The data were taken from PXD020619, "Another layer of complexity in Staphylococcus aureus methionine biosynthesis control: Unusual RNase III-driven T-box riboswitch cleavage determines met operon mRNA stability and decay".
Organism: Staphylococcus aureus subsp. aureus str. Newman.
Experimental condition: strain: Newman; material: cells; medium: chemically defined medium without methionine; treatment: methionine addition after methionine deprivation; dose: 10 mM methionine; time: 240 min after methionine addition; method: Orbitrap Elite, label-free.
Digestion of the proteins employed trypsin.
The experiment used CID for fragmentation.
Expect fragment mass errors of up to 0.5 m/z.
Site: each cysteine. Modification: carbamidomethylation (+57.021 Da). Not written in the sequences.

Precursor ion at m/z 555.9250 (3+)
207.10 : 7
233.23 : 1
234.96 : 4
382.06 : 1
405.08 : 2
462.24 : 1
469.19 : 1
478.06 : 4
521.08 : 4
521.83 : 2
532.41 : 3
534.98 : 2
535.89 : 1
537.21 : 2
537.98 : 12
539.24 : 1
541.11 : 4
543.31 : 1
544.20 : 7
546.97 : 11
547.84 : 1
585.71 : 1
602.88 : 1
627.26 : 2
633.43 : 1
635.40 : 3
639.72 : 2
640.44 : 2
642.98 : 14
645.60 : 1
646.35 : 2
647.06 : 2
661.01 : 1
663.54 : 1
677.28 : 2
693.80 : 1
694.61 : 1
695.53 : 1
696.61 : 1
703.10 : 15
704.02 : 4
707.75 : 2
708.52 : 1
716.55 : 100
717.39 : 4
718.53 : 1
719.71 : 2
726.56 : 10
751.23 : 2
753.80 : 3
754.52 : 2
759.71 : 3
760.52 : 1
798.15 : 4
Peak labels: 642.98 -> y(10)^2, 716.55 -> y(11)^2 +F, 798.15 -> y(12)^2 +Y, 532.41 -> y(12)^3, 234.96 -> b(2) +AY, 207.10 -> a(2)
Assignment: AYFNEMTYDDKLR [0.99]
Calculated mass: 1664.7505 Da; Share of listed intensity explained: 50%; Bond coverage: 3 of 12; From protein: Ribosomal protein L11 methyltransferase (prmA, A6QHC1); Residues: 66-78; Organism: Staphylococcus aureus; Neutral mass: 1664.753 Da; Order not fixed by the main ion series: N4-R13